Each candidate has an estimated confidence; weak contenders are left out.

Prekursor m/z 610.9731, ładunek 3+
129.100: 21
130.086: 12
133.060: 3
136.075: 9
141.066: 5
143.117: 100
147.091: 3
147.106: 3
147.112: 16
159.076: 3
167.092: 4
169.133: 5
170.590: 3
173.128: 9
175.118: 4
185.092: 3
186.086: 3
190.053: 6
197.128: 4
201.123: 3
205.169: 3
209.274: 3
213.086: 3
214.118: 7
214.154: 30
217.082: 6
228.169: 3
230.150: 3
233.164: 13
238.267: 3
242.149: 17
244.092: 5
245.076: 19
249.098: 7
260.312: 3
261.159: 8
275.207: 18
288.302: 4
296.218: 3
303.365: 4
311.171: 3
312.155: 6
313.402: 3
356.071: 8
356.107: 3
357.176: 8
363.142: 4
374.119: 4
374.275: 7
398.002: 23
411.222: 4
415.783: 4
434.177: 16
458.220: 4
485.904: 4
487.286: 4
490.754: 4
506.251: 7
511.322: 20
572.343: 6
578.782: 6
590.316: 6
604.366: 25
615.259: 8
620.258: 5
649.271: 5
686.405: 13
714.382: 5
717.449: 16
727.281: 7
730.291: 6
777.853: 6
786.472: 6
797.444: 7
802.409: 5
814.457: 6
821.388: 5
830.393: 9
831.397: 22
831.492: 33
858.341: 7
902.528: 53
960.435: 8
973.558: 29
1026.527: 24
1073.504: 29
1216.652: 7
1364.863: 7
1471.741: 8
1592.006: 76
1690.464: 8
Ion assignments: {"130.086": "y1-NH3", "143.117": "a1", "147.112": "y1", "186.086": "int(AN)", "214.154": "a2", "217.082": "int(DE-CO)", "228.169": "int(VK)", "242.149": "b2", "244.092": "int(DQ)", "245.076": "int(DE)", "275.207": "y2", "356.107": "int(DEE-H2O)", "357.176": "b3", "374.119": "int(DEE)", "374.275": "y3", "458.220": "int(NLTE)", "487.286": "y9^2+", "604.366": "y5", "615.259": "b5", "717.449": "y6", "730.291": "b6", "814.457": "y7-NH3", "831.492": "y7", "858.341": "b7", "902.528": "y8", "973.558": "y9", "1216.652": "y11"}
What it could be:
1. [Carbamidomethyl]-LADEEDQAANLTEVKK (more likely than not)

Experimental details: Sample from Schistosoma mansoni. Experimental condition: material: esophageal fragment of adult worm; time: adult, 45 days after mouse infection. Cleaved with trypsin. Instrument used: Q Exactive HF.